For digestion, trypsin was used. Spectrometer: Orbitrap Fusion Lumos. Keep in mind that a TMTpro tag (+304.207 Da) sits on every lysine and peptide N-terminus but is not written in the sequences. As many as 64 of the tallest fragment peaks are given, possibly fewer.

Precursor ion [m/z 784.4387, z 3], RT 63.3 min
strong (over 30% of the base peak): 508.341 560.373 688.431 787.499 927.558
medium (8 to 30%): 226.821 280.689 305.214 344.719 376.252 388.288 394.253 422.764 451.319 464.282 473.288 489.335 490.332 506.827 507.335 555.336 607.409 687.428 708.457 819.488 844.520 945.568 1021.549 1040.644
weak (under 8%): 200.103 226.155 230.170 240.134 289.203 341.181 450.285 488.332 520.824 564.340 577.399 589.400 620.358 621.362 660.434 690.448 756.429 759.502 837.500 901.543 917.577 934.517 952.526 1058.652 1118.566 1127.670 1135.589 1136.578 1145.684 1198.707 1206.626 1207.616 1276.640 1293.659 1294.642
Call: AIAQVGTISANS(-h2o)DETVGK - tentative; else AIAQVGTISANSD(-h2o)ETVGK - doubtful
The fragments leave the site open.
Marked peaks (best match):
200.103  internal AQ
305.214  cleaved tag
376.252  b(1)
451.319  y(1)
489.335  b(2)
490.332  y(2)-H2O
508.341  y(2)
560.373  b(3)
589.400  y(3)-H2O
607.409  y(3)
660.434  a(4)
688.431  b(4)
690.448  y(4)-H2O
708.457  y(4)
759.502  a(5)
787.499  b(5)
819.488  y(5)-H2O
837.500  y(5)
844.520  b(6)
917.577  a(7)
927.558  b(7)-H2O
934.517  y(6)-H2O
945.568  b(7)
952.526  y(6)
1021.549  y(7)
1040.644  b(8)-H2O
1058.652  b(8)
1118.566  y(8)-NH3
1127.670  b(9)-H2O
1135.589  y(8)
1145.684  b(9)
1198.707  b(10)-H2O
1206.626  y(9)
1276.640  y(10)-NH3
1293.659  y(10)